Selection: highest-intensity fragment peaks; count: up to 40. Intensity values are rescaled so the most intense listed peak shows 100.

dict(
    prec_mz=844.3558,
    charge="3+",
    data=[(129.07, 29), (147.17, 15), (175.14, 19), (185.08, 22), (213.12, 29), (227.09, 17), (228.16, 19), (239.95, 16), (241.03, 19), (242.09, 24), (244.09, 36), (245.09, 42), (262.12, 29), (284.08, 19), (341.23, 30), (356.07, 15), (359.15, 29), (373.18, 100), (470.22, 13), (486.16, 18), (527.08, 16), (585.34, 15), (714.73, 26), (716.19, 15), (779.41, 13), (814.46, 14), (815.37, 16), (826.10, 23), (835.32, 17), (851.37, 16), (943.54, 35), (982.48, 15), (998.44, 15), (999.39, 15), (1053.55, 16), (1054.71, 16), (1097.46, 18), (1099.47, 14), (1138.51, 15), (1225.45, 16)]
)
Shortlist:
* C[Carbamidomethyl]SSASSC[Carbamidomethyl]SDLEDFSESLSRGGHR 0.55
Observed mass: 2530.046 Da
Assignments: 175.14 is y1; 185.08 is y3²⁺; 714.73 is b13-H2O²⁺; 851.37 is y8-H2O; 998.44 is y9; 1053.55 is b19²⁺; 1099.47 is y20²⁺

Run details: Sample source (organism): Homo sapiens. Proteins were digested with trypsin. Spectrometer: Orbitrap Fusion Lumos. Expect fragment mass errors of up to 0.5 m/z.